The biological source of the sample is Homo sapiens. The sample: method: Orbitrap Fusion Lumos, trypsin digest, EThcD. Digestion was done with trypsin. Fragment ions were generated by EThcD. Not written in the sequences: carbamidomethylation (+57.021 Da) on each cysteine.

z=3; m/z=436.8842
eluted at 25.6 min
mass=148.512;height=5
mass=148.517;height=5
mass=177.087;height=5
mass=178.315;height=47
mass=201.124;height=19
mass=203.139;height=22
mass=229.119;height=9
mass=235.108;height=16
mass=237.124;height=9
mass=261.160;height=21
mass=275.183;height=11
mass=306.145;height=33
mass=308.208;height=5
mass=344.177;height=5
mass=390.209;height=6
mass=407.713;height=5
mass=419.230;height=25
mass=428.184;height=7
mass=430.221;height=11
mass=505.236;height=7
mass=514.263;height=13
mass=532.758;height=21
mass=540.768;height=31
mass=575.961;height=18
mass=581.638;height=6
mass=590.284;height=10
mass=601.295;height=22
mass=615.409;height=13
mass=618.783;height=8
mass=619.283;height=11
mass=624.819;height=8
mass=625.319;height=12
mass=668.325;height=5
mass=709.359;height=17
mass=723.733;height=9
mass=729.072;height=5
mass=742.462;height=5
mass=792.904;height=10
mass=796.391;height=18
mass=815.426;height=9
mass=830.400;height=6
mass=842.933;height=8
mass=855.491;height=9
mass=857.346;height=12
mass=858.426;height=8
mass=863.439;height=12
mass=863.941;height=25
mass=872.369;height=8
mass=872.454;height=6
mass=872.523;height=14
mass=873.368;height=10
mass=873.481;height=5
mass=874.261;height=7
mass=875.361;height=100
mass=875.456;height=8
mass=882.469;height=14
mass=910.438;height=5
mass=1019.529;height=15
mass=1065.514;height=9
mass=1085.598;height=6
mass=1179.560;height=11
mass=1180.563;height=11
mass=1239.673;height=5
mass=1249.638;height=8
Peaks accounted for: 540.768 is y10^2, 428.184 is z3, 709.359 is z6, 796.391 is z7, 910.438 is z8, 532.758 is z10^2, 229.119 is b2, 514.263 is c5, 601.295 is c6, 882.469 is c9, 1019.529 is c10, 1179.560 is c11, 590.284 is c11^2, 1065.514 is z10+H, 201.124 is a2, 1180.563 is c11 iso1
Leading candidate: DLGPNSIPAHCK
ID confidence: 0.99
Other contenders: none found
PTMs: only the fixed ones
Theoretical neutral mass: 1307.6292 Da
Mass error: +1.2 ppm
Bond coverage: 7 of 11
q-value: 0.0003
Observed mass: 1307.631 Da
Order not shown by the fragments: D1-L2, G3-P4, I7-A9